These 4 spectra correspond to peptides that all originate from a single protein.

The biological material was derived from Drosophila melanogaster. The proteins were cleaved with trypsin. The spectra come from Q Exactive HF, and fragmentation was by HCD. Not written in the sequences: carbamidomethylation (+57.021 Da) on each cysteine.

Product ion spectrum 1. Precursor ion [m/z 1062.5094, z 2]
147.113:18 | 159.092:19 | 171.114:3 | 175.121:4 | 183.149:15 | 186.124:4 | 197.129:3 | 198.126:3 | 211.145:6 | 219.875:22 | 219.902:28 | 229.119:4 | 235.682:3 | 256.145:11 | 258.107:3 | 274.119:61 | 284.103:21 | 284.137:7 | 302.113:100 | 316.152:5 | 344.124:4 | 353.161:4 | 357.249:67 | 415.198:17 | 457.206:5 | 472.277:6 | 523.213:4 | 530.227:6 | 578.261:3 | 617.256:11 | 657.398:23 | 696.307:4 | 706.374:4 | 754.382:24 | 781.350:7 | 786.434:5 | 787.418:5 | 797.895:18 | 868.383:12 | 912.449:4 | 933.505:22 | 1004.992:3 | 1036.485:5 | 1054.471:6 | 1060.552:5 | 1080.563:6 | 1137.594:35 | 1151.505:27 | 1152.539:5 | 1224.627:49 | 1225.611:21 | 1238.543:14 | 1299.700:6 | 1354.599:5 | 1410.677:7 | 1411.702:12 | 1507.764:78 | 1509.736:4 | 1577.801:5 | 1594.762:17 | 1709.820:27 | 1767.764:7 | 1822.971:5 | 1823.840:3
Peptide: DWLDSPWSGFFEGKDPLK, 0.99
Labelled peaks: 147.113 (y1); 159.092 (imm W); 183.149 (int(PL-CO)); 186.124 (int(GK)); 211.145 (int(PL)); 229.119 (int(LD)); 256.145 (int(PW-CO)); 274.119 (a2); 284.103 (b2-H2O); 284.137 (int(PW)); 302.113 (b2); 316.152 (int(LDS)); 357.249 (y3); 415.198 (b3); 472.277 (y4); 530.227 (b4); 617.256 (b5); 657.398 (y6); 696.307 (b6-H2O); 754.382 (y13^2); 786.434 (y7); 797.895 (y14^2); 933.505 (y8); 1004.992 (y17^2); 1080.563 (y9); 1137.594 (y10); 1224.627 (y11); 1507.764 (y13); 1709.820 (y15); 1767.764 (b15)

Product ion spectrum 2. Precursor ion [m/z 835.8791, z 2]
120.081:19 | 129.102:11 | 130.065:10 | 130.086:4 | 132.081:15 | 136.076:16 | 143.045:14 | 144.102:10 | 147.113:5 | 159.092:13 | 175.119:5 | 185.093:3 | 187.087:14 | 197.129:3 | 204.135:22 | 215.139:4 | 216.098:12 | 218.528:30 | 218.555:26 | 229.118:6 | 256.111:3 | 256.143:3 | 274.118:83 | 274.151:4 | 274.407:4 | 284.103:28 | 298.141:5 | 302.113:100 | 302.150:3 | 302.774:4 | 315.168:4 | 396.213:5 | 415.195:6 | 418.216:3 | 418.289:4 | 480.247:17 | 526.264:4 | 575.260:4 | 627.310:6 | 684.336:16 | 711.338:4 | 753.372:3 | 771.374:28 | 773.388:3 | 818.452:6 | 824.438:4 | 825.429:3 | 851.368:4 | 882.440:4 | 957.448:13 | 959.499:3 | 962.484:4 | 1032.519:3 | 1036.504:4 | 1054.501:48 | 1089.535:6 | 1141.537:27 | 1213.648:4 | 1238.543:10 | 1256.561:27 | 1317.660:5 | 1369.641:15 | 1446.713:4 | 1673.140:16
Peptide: DWLDSPWSGFFEGK, 0.99
Labelled peaks: 120.081 (imm F); 129.102 (y1-H2O); 130.086 (y1-NH3); 147.113 (y1); 159.092 (imm W); 185.093 (int(SP)); 204.135 (y2); 229.118 (int(LD)); 274.118 (a2); 284.103 (b2-H2O); 302.113 (b2); 315.168 (y3-H2O); 415.195 (b3); 480.247 (y4); 575.260 (int(PWSGF)); 627.310 (y5); 684.336 (y6); 771.374 (y7); 957.448 (y8); 1036.504 (y9-H2O); 1054.501 (y9); 1141.537 (y10); 1238.543 (y11-H2O); 1256.561 (y11); 1369.641 (y12)

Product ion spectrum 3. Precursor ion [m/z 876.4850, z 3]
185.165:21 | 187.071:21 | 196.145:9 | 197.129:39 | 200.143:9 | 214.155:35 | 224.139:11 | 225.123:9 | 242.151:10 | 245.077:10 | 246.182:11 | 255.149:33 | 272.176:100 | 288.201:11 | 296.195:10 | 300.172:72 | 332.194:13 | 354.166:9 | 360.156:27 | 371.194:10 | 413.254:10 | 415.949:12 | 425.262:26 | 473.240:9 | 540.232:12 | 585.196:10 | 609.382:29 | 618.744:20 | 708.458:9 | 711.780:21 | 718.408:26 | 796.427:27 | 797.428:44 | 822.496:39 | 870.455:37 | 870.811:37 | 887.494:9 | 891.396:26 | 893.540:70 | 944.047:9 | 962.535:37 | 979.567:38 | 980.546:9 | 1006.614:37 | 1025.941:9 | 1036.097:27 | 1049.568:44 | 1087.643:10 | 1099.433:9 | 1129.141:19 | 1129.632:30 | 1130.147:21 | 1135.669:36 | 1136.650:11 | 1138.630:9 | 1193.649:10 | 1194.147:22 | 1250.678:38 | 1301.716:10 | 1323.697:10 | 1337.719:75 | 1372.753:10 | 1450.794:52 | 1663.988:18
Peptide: QLEGEIAIVRVEQISPFPFDLVK, 0.99
Labelled peaks: 214.155 (a2); 224.139 (b2-H2O); 225.123 (b2-NH3); 242.151 (b2); 246.182 (y2); 354.166 (b3-NH3); 360.156 (int(PFD)); 371.194 (b3); 473.240 (int(PFDL)); 540.232 (b5-NH3); 718.408 (y6); 870.811 (precursor-NH3^3); 887.494 (y15^2); 944.047 (y16^2); 962.535 (y8); 979.567 (y17^2); 1036.097 (y18^2); 1049.568 (y9); 1129.141 (y20^2); 1193.649 (y21^2); 1194.147 (y21^2 13C); 1337.719 (b12)

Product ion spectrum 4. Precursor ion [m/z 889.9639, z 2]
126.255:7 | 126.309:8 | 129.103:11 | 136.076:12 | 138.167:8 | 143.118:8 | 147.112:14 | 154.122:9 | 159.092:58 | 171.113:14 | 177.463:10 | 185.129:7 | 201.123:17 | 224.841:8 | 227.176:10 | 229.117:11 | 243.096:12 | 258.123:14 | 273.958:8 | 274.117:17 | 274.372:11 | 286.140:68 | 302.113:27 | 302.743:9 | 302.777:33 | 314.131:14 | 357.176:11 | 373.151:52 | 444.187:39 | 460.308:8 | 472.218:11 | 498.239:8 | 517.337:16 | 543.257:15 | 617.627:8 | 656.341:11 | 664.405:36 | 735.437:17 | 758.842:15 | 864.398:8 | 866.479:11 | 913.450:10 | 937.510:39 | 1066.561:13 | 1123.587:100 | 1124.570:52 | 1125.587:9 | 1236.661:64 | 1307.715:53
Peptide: VADWALGEAMAFGSLLK, 0.99
Labelled peaks: 129.103 (y1-H2O); 143.118 (a2); 147.112 (y1); 159.092 (imm W); 171.113 (b2); 185.129 (int(AL)); 201.123 (int(SL)); 227.176 (int(LL)); 258.123 (int(WA)); 274.117 (int(DW-CO)); 286.140 (b3); 302.113 (int(DW)); 373.151 (int(ADW)); 444.187 (int(ADWA)); 460.308 (y4); 472.218 (b4); 517.337 (y5); 543.257 (b5); 656.341 (b6); 664.405 (y6); 735.437 (y7); 866.479 (y8); 913.450 (b9); 937.510 (y9); 1066.561 (y10); 1123.587 (y11); 1236.661 (y12); 1307.715 (y13)

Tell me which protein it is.
2-oxoglutarate dehydrogenase, mitochondrial (Ogdh1, A8JNU6).

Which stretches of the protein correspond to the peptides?
DWLDSPWSGFFEGK (577-590), DWLDSPWSGFFEGKDPLK (577-594), VADWALGEAMAFGSLLK (643-659), QLEGEIAIVRVEQISPFPFDLVK (912-934).

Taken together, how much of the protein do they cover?
Coverage 5% (58/1105 residues).